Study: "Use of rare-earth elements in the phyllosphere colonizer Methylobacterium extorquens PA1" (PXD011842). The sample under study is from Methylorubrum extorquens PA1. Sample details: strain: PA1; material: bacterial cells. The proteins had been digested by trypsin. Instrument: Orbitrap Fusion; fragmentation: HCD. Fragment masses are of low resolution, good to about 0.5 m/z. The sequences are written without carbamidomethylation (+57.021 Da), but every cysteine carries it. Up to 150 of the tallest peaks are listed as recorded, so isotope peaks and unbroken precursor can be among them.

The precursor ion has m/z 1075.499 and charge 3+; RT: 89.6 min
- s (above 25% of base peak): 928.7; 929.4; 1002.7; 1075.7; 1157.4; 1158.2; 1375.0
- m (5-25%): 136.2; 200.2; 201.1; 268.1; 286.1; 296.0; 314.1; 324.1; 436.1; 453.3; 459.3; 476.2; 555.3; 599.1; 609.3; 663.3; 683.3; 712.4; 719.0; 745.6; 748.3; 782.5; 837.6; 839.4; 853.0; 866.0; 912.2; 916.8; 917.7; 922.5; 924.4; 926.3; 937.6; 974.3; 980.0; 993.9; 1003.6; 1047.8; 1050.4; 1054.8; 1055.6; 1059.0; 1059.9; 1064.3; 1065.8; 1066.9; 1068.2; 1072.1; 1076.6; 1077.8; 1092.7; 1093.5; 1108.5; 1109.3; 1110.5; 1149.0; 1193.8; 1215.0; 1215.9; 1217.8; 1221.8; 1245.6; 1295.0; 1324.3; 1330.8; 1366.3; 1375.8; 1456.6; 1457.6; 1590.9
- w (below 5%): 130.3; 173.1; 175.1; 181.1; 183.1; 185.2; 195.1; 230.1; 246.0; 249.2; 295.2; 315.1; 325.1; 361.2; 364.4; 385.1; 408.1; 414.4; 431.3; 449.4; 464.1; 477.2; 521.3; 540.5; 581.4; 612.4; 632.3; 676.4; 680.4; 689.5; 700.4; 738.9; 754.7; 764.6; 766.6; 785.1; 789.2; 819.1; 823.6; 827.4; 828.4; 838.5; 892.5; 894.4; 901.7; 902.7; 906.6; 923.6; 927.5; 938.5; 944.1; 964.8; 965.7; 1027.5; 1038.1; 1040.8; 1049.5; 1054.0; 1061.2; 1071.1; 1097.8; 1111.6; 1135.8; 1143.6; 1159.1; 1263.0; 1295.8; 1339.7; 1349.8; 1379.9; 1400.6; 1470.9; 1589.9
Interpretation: EALYCCDPVIGDTYSGVYVRPGIADFMR, secure, 99%
Formula: C142H214N36O44S3
Intensity explained: 32%
Bonds covered: 12 of 27
Observed mass: 3223.475 Da
Residues whose order the peaks leave open: E1-A2, P8-V9, D12-R20, P21-D25, F26-M27
Peak labels: 136.2 -> Imm-Y | 173.1 -> a2 | 175.1 -> y1 | 201.1 -> b2 | 286.1 -> a3 | 314.1 -> b3 | 436.1 -> y3-NH3 | 453.3 -> y3 | 459.3 -> b4-H2O | 906.6 -> y8 | 912.2 -> b7 | 916.8 -> y16(2+) or y24(3+) | 974.3 -> y17(2+) | 1002.7 -> y18(2+) | 1059.0 -> y19(2+) | 1157.4 -> y21(2+) | 1215.0 -> y22(2+) | 1295.0 -> y23(2+) | 1375.0 -> y24(2+)